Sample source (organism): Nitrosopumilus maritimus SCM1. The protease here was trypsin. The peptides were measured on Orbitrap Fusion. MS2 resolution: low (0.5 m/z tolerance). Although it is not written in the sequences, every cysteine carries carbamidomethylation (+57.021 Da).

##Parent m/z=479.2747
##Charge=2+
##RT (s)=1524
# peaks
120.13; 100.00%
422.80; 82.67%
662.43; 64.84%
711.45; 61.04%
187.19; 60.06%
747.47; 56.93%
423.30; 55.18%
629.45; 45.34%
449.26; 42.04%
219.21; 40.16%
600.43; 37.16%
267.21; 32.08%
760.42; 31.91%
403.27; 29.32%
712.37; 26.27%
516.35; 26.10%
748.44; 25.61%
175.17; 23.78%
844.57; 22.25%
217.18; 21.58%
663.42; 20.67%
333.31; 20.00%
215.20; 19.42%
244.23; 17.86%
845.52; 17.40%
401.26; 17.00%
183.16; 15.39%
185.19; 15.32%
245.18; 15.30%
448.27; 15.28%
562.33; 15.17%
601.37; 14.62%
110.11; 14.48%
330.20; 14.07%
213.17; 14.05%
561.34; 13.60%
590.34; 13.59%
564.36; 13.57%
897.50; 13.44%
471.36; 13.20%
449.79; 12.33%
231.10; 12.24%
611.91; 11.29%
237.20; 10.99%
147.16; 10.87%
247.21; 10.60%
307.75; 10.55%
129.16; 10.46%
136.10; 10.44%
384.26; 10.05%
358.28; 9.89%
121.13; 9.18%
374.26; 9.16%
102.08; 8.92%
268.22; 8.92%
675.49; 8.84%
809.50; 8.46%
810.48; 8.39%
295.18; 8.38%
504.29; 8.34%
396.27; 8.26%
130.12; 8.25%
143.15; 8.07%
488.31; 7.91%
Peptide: LPFEINPK, probability 0.99
Modified residues: none | Chemical formula: C46H72N10O12 | Theoretical neutral mass: 956.5331 Da | Precursor mass error: +1.8 ppm | Intensity explained: 31% | Bond coverage: 6 of 7 | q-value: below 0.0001 | Source protein: Uncharacterized protein (Nmar_1504, A9A4U6) | Location: 42-49 | Precursor neutral mass: 956.535 Da
Ion assignments: 120.13 [imm F] | 129.16 [y1-H2O] | 147.16 [y1] | 183.16 [a2] | 244.23 [y2] | 330.20 [a3] | 358.28 [y3 or b3] | 374.26 [y6++] | 422.80 [y7++] | 471.36 [y4] | 600.43 [y5] | 601.37 [y5 M+1] | 747.47 [y6] | 748.44 [y6 M+1] | 844.57 [y7]